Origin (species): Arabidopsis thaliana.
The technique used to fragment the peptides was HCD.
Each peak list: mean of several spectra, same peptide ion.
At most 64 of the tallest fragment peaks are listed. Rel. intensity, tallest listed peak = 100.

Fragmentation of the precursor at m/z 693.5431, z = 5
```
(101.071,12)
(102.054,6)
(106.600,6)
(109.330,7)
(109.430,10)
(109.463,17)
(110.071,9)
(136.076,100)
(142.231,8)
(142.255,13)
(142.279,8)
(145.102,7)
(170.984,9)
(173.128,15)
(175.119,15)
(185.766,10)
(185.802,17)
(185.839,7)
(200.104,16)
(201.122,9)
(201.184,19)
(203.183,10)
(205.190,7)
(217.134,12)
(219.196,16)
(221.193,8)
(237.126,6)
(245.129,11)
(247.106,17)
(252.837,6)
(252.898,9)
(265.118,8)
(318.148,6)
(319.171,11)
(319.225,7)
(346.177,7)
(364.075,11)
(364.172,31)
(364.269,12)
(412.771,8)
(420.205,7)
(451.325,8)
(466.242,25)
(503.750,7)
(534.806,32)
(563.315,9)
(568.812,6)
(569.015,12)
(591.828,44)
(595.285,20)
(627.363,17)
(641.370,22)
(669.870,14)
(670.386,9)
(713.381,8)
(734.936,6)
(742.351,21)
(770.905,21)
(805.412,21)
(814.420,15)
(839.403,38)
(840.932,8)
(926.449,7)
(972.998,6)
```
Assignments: 101.071 -> immonium Q, 102.054 -> immonium E, 136.076 -> immonium Y, 173.128 -> int(TV-CO), 175.119 -> y1, 200.104 -> int(AQ), 201.122 -> int(TV), 217.134 -> int(PF-CO), 237.126 -> int(YT-CO), 245.129 -> int(PF), 247.106 -> int(YT-H2O), 265.118 -> int(YT), 319.171 -> y3, 412.771 -> b2^2, 420.205 -> y7^2, 466.242 -> y4, 534.806 -> b4^2, 563.315 -> b5^2, 591.828 -> b6^2, 595.285 -> y5, 641.370 -> b7^2, 669.870 -> b8^2, 713.381 -> b9^2, 742.351 -> y6, 770.905 -> b10^2, 805.412 -> b11-H2O^2, 814.420 -> b11^2, 839.403 -> y7, 840.932 -> b12-H2O^2, 926.449 -> y8, 972.998 -> b14-H2O^2
Candidate peptides:
1. (itraq8)-SK(itraq8)EDGGVGSDSAYTVAQYNSPFEFSGR (confidence 99%)
Explained intensity: 62%
Bond coverage: 16 of 26